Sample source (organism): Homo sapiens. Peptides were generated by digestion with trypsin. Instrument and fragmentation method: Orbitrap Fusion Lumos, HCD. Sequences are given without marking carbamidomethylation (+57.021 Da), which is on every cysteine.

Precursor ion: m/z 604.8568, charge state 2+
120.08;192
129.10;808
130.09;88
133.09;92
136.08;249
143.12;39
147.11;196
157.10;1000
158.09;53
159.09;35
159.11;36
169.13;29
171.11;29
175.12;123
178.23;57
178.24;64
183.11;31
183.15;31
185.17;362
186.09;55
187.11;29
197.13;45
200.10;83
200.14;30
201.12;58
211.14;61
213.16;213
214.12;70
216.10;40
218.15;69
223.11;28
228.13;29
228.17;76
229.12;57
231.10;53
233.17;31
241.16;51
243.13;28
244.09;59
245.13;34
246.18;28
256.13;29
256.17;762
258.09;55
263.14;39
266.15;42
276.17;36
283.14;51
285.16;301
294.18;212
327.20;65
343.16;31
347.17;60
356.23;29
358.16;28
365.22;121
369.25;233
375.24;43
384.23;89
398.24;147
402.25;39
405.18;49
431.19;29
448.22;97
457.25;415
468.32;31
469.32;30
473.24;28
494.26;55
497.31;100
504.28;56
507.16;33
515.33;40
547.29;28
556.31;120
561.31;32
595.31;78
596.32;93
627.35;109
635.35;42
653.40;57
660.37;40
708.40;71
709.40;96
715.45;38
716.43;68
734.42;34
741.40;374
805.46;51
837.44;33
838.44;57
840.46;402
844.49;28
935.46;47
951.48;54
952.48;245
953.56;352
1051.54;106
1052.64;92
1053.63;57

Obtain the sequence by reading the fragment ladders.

The precursor, m/z 604.8568 with charge state 2+, has neutral mass 1207.699 Da.

y-ion ladder, read starting at the C-terminus, from H2O plus a proton (19.018):
y1 147.11: +128.09 = K
y2 294.18: +147.07 = F
y3 457.25: +163.07 = Y
y4 556.31: +99.06 = V
y5 627.35: +71.04 = A
y6 741.40: +114.05 = N
y7 840.46: +99.06 = V
y8 953.56: +113.10 = L/I
Taking the last y ion from MH+ leaves 255.15 = a stretch that the mass alone does not identify

Reading from the N-terminal end, the b series starts at a proton (1.007):
b(n) 157.10: +156.09 = a gap that could be R, or G + V
b(n) 256.17: +99.07 = V
b(n) 369.25: +113.08 = L/I
b(n) 468.32: +99.07 = V
b(n) 653.40: +185.08 = a gap that could be A + N, or G + Q

Together the steps give [156.09]VLVNAVYFK, with each open stretch written as its mass. Leu and Ile weigh the same, so both are written L.

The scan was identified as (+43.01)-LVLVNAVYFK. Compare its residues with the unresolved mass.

156.09 = (+43.01)-L (calculated 156.090)
Its calculated mass is 1207.696 Da, and the precursor gives 1207.699.

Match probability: 0.85
Marked peaks: F immonium 120.08, a1+ 129.10, y1-NH3+ 130.09, Y immonium 136.08, AV-CO internal 143.12, y1+ 147.11, b1+ 157.10, NA-CO internal 158.09, AV internal 171.11, VL-CO internal 185.17, NA internal 186.09, VL internal 213.16, VN internal 214.12, a2+ 228.17, b2+ 256.17, VY internal 263.14, y2-H2O+ 276.17, VNA internal 285.16, y2+ 294.18, LVN internal 327.20, b3+ 369.25, VNAV internal 384.23, LVNA internal 398.24, NAVY internal 448.22, y3+ 457.25, b4+ 468.32, y4+ 556.31, y5+ 627.35, b6+ 653.40, y6+ 741.40, y7+ 840.46, y8+ 953.56